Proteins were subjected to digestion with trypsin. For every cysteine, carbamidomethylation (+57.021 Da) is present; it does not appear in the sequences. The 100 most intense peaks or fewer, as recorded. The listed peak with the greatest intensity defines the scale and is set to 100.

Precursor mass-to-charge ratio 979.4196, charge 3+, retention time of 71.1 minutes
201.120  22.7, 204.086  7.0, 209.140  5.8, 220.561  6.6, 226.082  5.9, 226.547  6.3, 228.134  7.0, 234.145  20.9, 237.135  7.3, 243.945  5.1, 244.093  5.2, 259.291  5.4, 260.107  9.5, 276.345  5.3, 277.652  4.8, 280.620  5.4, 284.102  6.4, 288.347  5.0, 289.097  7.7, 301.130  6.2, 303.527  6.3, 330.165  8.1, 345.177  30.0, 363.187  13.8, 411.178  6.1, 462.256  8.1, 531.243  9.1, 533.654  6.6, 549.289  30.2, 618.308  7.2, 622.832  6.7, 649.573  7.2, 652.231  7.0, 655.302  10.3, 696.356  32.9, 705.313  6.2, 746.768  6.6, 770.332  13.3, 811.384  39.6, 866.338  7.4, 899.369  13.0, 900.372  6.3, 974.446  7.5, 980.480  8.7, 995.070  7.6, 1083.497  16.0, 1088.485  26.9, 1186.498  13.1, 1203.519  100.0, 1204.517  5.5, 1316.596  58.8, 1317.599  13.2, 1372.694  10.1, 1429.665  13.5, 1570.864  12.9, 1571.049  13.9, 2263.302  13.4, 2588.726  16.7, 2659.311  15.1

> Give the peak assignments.
  234.145 y2 +SK
  363.187 y3 +E
  462.256 y4 +V
  549.289 y5 +S
  696.356 y6 +F
  811.384 y7 +D
  974.446 y8 +Y
  1088.485 y9 +N
  1203.519 y10 +D
  1316.596 y11 +L
  1429.665 y12 +L
  201.120 b2 +SL
  330.165 b3 +E
  531.243 b5 +NS
  345.177 y3-H2O
  1186.498 y10-NH3
  226.082 internal EN-H2O
  228.134 internal NL
  244.093 internal EN
  289.097 internal CQ
  301.130 internal WN
  1204.517 y10 iso1
  1317.599 y11 iso1

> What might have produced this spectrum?
1. SLENSDGSECQWNLLDNYDFSVESK | 99%
Further peaks fit a co-eluting peptide: MGAISQTNCNFAGSHVGVSIGEDGPSQMALEDMAMFR, 4+, precursor 979.69. Ions: b3 260.107, y5 655.302, y6 770.332, y7 899.369, y9 1083.497